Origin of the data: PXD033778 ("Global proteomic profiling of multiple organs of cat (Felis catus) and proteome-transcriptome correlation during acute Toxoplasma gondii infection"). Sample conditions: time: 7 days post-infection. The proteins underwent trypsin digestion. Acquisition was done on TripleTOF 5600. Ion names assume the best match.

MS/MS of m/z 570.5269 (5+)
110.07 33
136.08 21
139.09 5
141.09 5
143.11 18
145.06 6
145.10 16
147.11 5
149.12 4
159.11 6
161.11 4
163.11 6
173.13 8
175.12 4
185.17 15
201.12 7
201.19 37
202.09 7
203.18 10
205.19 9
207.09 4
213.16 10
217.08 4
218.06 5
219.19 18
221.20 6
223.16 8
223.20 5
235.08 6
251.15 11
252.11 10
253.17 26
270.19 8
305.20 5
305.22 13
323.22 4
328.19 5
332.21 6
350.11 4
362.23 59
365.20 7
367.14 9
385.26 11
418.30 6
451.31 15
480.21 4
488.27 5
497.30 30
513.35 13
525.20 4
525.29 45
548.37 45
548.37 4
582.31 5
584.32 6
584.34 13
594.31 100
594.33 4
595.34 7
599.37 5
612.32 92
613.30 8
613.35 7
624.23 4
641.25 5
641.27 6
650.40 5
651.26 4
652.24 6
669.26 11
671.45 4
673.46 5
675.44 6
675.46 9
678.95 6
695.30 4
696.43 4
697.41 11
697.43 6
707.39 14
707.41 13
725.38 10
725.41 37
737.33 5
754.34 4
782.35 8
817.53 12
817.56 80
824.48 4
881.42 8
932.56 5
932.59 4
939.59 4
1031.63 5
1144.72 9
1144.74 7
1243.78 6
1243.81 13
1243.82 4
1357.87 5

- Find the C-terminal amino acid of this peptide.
  Lysine [K].

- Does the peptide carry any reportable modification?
  Yes (an iTRAQ 8-plex tag on the N-terminus and an iTRAQ 8-plex tag on K21).

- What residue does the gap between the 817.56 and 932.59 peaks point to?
  gap=115.03; residue=aspartate (D); residue mass=115.03

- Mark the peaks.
  * 594.31 = b3-H2O
* 612.32 = b3
* 817.56 = y4
* 362.23 = b1
* 525.29 = b2
* 725.41 = b4
* 110.07 = Imm-H
* 497.30 = a2
* 136.08 = Imm-Y
* 185.17 = int(LV-CO)
* 451.31 = y1
* 584.34 = a3
* 305.22 = tag ion
* 1243.81 = y8
* 707.41 = b4-H2O
* 251.15 = int(HL)
* 213.16 = int(LV)
* 252.11 = int(NH)
* 367.14 = int(DNH)
* 223.16 = int(HL-CO)
* 270.19 = int(LR)
* 173.13 = int(SL-CO)
* 1144.74 = y7
* 365.20 = int(NHL)
* 201.12 = int(SL)
* 678.95 = y9(2+)
* 145.06 = int(SG)
* 1031.63 = y6
* 548.37 = y2
* 932.59 = y5
* 824.48 = b5

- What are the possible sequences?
  1) [+304.2054]-GYSLVSGGTDNHLVLVDLRPK[+304.2054] (high)

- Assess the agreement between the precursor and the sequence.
  The expected m/z is 570.5286, making the error -3.0 ppm.

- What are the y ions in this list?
  y1, y2, y4, y5, y6, y7, y8 and y9.

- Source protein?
  Serine hydroxymethyltransferase (SHMT2, A0ABI7YGU1), residues 697 to 717.